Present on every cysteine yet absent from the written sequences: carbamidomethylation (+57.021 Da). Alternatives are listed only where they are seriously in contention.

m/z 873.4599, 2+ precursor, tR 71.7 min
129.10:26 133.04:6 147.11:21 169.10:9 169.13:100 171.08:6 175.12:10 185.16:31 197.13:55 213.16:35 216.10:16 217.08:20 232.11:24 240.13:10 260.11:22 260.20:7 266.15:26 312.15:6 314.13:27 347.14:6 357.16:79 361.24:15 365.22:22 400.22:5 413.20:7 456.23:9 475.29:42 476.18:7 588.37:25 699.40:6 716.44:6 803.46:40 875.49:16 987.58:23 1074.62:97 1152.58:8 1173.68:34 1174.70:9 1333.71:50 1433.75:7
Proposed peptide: no confident match

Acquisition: Derived from Hyphomicrobium sp. MC8b. The sample: strain: MC8b; material: cells; medium: mineral minimal medium; time: exponential phase; genome: PRJEB40967. Digestion was done with trypsin. The experiment used Q Exactive HF as its mass spectrometer.